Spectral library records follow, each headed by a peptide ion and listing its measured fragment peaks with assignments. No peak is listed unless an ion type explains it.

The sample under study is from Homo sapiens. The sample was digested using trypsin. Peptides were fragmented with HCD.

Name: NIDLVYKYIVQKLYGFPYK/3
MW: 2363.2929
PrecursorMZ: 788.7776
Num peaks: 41
120.082 8 immonium F
129.103 37 y1-H2O
130.087 7 y1-NH3
136.077 14 immonium Y
147.114 13 y1
200.141 100 a2
201.125 9 int(ID-CO)
211.109 5 b2-NH3
228.136 37 b2
229.120 14 int(ID)
233.130 8 int(PY-CO)
261.125 6 int(PY)
292.167 14 y2-H2O
310.179 10 y2
326.136 6 b3-NH3
328.189 16 int(DLV)
343.164 35 b3
407.232 45 y3
456.248 13 b4
554.300 9 y4
555.315 10 b5
563.810 4 y9-NH3^2
611.323 16 y5
759.929 7 y12^2
774.386 22 y6
823.974 8 y13^2
824.476 9 y13^2 iso1
887.473 21 y7
905.506 18 y14^2
955.041 10 y15^2
955.542 15 y15^2 iso1
1009.548 16 b8
1011.586 8 y16^2
1015.570 13 y8
1069.101 29 y17^2
1122.633 8 b9
1126.610 5 y9-NH3
1143.629 11 y9
1242.698 15 y10
1355.780 8 y11
1518.841 10 y12
How sure: near certain